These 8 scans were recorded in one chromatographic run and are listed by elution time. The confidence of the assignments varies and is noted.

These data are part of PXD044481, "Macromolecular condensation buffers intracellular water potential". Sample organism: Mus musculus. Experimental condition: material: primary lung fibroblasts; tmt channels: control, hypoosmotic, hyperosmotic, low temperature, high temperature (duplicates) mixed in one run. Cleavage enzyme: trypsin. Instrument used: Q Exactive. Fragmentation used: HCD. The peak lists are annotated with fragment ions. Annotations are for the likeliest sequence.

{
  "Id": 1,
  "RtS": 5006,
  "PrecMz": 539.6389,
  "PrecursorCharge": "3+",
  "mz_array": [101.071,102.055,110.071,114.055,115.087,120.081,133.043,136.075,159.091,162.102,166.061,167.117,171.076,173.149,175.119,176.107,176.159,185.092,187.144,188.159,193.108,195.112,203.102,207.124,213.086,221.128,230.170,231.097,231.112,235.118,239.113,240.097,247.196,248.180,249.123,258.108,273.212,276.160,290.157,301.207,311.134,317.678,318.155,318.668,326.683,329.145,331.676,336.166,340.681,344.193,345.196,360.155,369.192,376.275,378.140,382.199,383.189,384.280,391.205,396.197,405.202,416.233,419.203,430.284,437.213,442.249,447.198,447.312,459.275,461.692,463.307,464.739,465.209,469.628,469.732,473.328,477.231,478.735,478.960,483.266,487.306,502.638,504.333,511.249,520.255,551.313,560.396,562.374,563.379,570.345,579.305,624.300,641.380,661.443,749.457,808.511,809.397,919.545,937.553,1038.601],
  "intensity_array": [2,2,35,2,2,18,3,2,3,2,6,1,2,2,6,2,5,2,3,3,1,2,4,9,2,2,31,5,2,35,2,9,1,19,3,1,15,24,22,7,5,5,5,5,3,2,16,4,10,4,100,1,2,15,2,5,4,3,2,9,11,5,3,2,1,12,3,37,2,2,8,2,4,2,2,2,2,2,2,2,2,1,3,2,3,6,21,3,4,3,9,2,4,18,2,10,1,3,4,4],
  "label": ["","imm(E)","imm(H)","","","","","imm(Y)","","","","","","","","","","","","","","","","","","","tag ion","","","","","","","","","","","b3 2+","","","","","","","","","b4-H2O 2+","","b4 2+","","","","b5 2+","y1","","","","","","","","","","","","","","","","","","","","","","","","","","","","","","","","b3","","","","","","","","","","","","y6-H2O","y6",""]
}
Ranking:
- (tmt)-SPHEGYEVLK(tmt) 0.80

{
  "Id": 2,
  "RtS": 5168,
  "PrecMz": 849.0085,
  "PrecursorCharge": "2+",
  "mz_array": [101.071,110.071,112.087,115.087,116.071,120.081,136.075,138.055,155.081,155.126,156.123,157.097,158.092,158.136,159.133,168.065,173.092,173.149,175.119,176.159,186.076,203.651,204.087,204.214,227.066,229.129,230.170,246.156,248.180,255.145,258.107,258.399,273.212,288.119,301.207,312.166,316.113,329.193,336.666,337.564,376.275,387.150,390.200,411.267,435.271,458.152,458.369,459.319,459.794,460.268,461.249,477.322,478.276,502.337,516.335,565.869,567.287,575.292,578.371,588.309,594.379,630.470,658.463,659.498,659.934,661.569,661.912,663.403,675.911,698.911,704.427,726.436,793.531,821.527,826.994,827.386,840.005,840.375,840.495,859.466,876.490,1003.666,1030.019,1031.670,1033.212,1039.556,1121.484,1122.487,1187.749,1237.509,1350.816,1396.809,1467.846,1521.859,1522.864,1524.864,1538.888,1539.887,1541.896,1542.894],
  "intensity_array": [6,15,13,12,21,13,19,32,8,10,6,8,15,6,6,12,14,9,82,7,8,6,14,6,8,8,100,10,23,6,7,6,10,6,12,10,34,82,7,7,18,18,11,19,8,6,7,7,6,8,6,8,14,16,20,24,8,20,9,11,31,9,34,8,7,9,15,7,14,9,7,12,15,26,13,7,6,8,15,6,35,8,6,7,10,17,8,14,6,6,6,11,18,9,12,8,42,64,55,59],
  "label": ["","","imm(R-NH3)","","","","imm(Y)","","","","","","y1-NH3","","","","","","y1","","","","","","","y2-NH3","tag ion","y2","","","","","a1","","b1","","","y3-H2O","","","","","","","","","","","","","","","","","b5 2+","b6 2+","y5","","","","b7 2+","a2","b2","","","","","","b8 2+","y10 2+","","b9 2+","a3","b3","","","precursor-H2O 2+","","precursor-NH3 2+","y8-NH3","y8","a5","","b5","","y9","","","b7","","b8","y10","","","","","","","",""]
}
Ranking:
- (tmt)-AK(tmt)YPIVGYTAR 0.99
Mass error: -3.1 ppm
Organism: Mus musculus

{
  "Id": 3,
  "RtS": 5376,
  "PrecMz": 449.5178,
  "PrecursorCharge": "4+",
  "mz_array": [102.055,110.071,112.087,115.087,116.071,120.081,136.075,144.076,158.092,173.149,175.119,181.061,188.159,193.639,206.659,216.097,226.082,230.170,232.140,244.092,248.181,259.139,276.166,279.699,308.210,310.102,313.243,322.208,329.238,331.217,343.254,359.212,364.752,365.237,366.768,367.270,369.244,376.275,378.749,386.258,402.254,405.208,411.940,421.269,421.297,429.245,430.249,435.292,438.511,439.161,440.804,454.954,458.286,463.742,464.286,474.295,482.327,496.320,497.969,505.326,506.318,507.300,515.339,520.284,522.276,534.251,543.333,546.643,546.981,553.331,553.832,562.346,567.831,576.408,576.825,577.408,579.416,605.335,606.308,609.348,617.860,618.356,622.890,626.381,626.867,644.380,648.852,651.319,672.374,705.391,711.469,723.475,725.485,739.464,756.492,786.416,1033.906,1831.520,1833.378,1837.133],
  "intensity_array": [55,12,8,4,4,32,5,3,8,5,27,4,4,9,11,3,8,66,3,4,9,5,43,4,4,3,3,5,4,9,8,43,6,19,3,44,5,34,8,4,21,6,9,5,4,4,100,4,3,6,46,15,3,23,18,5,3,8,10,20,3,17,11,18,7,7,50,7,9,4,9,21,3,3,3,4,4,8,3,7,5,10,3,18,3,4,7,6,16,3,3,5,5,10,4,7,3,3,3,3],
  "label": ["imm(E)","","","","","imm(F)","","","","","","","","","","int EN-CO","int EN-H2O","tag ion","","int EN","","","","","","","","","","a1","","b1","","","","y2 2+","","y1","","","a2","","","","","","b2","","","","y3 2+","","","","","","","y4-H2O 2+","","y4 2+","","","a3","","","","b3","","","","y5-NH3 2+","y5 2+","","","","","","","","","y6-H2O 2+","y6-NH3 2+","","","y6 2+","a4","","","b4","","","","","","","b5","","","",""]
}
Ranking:
- (tmt)-EALENEFK(tmt)K(tmt) 0.99
Mass error: -4.2 ppm
Organism: Mus musculus

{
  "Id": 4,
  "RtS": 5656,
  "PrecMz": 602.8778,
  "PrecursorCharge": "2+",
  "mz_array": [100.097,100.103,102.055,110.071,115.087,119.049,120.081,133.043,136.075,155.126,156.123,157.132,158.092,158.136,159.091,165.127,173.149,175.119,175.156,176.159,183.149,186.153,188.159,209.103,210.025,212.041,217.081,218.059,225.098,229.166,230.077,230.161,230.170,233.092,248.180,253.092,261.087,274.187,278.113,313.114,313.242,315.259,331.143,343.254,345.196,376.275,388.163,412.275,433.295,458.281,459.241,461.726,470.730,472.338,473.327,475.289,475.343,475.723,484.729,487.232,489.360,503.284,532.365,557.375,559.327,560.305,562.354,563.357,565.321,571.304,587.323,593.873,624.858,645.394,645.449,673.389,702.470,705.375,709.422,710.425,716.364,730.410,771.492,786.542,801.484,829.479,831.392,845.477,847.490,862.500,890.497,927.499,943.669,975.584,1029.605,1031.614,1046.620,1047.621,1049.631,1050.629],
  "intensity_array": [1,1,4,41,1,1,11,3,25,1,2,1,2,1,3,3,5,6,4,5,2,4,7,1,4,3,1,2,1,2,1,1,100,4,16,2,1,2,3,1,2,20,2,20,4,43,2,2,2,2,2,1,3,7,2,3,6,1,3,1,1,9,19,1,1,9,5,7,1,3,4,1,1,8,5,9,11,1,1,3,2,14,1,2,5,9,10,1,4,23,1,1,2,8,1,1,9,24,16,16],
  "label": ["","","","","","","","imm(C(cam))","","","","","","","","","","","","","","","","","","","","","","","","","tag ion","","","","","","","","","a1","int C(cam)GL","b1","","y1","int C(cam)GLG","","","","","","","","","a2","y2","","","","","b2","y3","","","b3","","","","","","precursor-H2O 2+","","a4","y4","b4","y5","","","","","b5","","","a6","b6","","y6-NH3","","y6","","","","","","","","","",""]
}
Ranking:
- (tmt)-IC(cam)GLGVK(tmt) 0.99
Mass error: -0.4 ppm
Organism: Mus musculus

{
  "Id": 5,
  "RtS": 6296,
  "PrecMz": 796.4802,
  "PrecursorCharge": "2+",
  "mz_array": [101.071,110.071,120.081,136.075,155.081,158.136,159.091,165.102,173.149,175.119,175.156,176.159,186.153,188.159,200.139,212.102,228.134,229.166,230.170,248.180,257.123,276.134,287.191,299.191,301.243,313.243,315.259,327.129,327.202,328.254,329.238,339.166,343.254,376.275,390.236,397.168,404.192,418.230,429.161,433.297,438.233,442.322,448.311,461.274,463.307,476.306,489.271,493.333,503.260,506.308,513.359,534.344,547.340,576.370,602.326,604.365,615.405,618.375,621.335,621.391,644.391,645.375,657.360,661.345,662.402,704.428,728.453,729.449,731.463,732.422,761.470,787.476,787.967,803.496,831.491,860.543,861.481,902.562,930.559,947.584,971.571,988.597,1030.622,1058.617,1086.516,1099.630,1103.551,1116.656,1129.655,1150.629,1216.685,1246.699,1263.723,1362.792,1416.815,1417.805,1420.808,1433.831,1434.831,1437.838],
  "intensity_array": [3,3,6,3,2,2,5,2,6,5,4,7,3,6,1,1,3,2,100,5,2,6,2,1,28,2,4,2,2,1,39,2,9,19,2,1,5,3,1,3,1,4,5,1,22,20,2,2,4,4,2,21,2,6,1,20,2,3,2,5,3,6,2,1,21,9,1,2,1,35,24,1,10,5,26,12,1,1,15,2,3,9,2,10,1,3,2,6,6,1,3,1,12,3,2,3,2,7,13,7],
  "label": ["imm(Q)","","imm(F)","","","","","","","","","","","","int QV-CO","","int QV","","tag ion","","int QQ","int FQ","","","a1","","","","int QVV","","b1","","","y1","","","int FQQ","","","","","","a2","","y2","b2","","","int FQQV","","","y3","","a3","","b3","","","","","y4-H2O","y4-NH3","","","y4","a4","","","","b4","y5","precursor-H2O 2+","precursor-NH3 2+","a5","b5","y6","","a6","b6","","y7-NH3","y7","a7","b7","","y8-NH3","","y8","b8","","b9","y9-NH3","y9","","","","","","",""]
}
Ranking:
- (tmt)-VFQQVVQASK(tmt) 0.99
Mass error: -2.6 ppm
Organism: Mus musculus

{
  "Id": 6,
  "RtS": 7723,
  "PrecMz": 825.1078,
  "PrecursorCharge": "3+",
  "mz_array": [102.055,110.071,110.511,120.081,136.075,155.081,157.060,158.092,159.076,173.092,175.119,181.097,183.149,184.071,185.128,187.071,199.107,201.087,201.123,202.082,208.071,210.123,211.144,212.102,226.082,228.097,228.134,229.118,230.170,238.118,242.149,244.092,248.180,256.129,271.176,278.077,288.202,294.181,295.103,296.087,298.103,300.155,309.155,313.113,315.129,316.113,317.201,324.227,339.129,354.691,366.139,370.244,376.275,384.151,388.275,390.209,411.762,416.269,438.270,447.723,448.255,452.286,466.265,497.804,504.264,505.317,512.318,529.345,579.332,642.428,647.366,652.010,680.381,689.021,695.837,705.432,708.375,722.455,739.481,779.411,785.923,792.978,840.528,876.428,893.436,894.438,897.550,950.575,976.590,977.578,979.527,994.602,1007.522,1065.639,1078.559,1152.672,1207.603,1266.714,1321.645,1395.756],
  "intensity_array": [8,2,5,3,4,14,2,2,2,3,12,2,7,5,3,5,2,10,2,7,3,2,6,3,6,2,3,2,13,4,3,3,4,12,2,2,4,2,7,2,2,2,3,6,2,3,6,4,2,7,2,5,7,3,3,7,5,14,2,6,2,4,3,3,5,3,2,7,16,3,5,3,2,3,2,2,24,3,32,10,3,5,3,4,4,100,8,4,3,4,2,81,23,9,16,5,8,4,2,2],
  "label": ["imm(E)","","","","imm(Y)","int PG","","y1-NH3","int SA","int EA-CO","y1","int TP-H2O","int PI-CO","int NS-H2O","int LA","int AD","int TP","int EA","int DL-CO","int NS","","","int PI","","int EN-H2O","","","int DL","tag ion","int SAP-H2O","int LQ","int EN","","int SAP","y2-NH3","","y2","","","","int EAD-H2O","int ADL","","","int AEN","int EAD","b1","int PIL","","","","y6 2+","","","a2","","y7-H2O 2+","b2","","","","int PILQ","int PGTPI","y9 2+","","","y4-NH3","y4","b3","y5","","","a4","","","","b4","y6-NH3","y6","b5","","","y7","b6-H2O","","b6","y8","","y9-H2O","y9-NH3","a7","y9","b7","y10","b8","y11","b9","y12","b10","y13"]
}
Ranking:
- (tmt)-SVYEADLAENSAPGTPILQLR 0.99
Mass error: -1.9 ppm
Organism: Mus musculus

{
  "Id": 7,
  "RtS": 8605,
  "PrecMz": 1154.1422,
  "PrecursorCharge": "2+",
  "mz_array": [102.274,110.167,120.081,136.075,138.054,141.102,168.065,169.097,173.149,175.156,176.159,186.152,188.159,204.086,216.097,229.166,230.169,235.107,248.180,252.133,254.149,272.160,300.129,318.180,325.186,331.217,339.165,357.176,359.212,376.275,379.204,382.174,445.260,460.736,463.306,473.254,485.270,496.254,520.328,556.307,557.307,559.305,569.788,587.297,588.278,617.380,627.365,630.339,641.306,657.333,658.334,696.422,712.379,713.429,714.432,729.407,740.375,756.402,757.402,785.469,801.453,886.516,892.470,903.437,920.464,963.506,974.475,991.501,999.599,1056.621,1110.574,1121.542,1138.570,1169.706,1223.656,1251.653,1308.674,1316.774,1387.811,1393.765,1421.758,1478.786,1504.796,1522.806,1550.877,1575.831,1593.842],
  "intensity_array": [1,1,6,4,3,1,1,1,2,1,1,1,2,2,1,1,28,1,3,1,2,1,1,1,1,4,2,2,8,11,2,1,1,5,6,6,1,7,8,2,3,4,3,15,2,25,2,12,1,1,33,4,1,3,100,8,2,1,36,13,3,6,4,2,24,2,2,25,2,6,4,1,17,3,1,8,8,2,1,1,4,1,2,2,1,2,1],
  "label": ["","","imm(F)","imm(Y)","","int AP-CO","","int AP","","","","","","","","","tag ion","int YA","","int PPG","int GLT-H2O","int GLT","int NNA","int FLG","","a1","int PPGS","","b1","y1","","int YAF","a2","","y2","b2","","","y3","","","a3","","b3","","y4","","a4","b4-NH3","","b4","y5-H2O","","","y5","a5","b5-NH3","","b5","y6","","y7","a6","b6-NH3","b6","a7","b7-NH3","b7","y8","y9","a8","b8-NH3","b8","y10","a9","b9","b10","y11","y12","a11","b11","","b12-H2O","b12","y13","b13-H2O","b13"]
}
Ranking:
- (tmt)-ENNAVYAFLGLTAPPGSK(tmt) 0.99
Mass error: +1.0 ppm
Organism: Mus musculus

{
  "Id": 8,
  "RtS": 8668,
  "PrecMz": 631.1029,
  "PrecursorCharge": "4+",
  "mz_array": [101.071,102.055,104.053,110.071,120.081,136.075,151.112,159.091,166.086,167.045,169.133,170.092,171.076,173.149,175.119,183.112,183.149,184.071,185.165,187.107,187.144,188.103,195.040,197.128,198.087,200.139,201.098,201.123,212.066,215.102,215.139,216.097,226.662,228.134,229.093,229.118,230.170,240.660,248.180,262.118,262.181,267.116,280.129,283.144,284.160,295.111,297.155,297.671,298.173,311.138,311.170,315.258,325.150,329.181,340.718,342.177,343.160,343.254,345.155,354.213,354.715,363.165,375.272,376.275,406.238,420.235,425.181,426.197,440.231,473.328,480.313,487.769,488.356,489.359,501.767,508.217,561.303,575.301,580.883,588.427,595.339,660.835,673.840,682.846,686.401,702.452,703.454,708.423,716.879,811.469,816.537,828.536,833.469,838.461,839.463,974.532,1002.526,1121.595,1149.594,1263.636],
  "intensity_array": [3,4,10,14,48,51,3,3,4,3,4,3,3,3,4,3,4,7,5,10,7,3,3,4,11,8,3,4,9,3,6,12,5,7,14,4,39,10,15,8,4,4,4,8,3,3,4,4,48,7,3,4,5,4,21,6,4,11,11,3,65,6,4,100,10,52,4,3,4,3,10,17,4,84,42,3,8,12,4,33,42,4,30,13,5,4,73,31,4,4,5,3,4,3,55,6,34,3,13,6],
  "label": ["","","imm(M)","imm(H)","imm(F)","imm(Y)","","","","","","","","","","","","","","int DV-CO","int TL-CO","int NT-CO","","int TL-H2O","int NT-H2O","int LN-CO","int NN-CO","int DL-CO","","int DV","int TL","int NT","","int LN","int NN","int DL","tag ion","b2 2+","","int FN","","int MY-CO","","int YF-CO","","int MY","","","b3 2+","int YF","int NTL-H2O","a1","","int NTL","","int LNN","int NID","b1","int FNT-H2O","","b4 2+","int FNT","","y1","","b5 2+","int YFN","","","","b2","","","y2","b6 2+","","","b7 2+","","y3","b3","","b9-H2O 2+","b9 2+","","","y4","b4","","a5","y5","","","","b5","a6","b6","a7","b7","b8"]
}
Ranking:
- (tmt)-LHDLMYFNTLNNIDVIK(tmt) 0.99
Mass error: +0.3 ppm
Organism: Mus musculus